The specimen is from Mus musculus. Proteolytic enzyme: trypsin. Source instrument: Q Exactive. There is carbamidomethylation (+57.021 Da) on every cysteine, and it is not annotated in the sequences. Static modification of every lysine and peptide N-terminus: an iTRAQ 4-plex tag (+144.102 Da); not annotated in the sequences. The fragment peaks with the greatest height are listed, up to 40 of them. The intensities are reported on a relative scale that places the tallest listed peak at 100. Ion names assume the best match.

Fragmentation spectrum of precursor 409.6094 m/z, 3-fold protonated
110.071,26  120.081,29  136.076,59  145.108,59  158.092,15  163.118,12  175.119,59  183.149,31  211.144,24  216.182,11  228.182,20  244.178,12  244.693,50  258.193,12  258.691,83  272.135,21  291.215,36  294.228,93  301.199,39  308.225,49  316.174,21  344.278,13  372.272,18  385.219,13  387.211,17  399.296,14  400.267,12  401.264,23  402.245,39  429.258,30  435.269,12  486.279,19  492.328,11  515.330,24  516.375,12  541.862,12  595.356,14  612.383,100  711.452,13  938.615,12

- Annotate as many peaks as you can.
  * 175.12 = y1 +R
* 402.25 = y3 +LN
* 515.33 = y4 +I
* 612.38 = y5 +P
* 711.45 = y6 +V
* 492.33 = y7++ +K
* 244.18 = b1 +V
* 516.38 = b2 +K
* 258.69 = b2++
* 308.23 = b3++ +V
* 158.09 = y1-NH3
* 272.14 = y2-NH3
* 385.22 = y3-NH3
* 595.36 = y5-NH3
* 216.18 = a1
* 183.15 = internal PI-CO
* 211.14 = internal PI
* 344.28 = internal KV-CO
* 372.27 = internal KV
* 145.11 = whole tag

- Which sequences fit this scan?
  VKVPILNR
ID confidence: 99%

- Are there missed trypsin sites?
  Yes, 1; the enzyme did not cut after K2.

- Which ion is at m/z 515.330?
  m/z 515.330 is identified as y4, representing the last 4 residues (ILNR), charge 1+.

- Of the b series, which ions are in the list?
  b1, b2 and b3.